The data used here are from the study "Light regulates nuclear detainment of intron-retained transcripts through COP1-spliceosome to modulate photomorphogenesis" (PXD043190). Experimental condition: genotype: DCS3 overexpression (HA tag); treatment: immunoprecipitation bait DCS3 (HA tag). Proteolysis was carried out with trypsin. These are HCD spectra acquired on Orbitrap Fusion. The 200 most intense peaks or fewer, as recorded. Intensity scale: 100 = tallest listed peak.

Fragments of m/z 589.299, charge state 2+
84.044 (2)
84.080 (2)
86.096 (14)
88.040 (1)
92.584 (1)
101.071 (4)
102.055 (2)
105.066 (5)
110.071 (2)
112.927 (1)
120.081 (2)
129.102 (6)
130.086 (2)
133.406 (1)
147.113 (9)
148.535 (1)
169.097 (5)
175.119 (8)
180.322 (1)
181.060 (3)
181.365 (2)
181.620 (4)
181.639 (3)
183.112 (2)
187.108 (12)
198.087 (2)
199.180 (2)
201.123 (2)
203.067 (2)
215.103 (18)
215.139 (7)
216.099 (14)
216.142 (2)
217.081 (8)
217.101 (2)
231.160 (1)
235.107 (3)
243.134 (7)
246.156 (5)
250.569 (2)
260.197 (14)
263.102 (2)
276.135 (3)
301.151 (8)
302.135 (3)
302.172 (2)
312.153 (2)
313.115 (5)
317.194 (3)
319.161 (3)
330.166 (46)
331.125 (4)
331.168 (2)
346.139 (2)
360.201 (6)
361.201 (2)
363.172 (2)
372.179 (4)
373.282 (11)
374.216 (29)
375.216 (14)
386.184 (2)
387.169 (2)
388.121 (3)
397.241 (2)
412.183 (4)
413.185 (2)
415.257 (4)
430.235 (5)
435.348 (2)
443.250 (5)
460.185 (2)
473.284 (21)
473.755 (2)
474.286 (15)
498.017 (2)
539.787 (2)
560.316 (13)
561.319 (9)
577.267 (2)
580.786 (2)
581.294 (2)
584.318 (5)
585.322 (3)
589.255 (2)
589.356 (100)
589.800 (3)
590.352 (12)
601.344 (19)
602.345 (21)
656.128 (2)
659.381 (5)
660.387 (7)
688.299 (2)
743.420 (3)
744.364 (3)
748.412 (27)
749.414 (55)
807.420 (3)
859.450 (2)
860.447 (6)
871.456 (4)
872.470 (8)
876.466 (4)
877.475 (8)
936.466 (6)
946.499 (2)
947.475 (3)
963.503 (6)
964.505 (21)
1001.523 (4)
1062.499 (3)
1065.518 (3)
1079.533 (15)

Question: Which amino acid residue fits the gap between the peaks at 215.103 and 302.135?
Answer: Observed 87.032, residue mass 87.032, matched to serine (S).

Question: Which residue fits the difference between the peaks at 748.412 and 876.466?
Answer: Subtraction gives 128.054, which matches the residue mass of glutamine (Q) (128.059).

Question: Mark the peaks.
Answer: 175.119 y1 | 246.156 y2 | 317.194 y3 | 374.216 y4 | 473.284 y5 | 601.344 y6 | 748.412 y7 | 876.466 y8 | 963.503 y9 | 215.103 b2 | 302.135 b3 | 577.267 b5 | 584.318 y6-17 | 859.450 y8-17 | 412.183 b4-18 | 688.299 b6-17 | 187.108 a2 | 580.786 prec-17(2+) | 313.115 DSQ-18 internal | 331.125 DSQ internal | 84.044 immonium Q-17 | 88.040 immonium D | 101.071 immonium Q | 120.081 immonium F | 375.216 y4 iso1 | 413.185 b4-18 iso1 | 585.322 y6-17 iso1

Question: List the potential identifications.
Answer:
- VDSQFQVGAAR, probability 99%

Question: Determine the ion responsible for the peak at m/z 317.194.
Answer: The peak at m/z 317.194 is y3: the last 3 residues (AAR), charge 1+.

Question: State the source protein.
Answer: Expressed protein (At2g44640, O80503), residues 401 to 411 (shared; other genes: 1).

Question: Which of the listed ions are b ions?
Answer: b2, b3 and b5.